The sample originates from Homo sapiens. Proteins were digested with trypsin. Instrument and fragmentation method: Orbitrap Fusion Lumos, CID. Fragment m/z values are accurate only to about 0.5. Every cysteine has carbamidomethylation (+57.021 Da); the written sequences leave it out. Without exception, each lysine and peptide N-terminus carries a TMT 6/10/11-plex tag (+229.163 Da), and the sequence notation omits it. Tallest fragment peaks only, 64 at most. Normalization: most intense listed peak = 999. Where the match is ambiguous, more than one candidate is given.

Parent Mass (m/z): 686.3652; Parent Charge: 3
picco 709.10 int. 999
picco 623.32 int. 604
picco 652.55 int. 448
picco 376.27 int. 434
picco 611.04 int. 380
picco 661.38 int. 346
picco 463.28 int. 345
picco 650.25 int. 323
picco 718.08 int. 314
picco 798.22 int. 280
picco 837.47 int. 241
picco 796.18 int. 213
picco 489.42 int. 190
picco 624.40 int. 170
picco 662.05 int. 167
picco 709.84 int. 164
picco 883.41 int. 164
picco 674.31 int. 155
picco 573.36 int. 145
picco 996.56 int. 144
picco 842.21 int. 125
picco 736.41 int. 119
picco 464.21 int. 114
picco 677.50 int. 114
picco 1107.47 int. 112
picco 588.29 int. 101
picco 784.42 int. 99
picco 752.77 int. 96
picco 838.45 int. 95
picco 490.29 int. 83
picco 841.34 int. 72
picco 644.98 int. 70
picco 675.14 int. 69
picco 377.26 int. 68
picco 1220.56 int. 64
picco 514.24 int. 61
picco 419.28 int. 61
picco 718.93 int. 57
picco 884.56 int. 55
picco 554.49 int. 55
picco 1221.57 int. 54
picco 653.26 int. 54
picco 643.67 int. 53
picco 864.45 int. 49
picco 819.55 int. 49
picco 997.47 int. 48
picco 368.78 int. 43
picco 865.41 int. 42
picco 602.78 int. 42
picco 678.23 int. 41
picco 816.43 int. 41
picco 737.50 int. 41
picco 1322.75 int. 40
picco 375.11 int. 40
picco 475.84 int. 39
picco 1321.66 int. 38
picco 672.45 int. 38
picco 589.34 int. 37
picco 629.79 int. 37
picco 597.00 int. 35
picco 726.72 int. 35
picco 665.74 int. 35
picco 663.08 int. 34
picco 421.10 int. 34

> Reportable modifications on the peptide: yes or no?
No.

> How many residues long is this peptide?
It contains 13 residues.

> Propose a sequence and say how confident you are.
{"LFCDVDQITLCSK": 0.99}

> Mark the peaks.
- y4 2+, 368.78
- y1, 376.27
- y1 M+1, 377.26
- y5 2+, 419.28
- y2, 463.28
- y2 M+1, 464.21
- y6 2+, 475.84
- b7 2+, 554.49
- y8-H2O 2+, 588.29
- b8 2+, 611.04
- y3, 623.32
- y3 M+1, 624.40
- b3, 650.25
- b9-H2O 2+, 652.55
- b9 2+, 661.38
- b10-H2O 2+, 709.10
- b10 2+, 718.08
- y4, 736.41
- y4 M+1, 737.50
- y11 2+, 784.42
- b11 2+, 798.22
- y5, 837.47
- y5 M+1, 838.45
- b12 2+, 841.34
- b5, 864.45
- b7, 1107.47
- b8, 1220.56
- b8 M+1, 1221.57
- b9, 1321.66

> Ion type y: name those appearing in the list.
y1, y2, y3, y4, y5, y6 and y11.

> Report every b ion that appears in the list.
b3, b5, b7, b8, b9, b10, b11 and b12.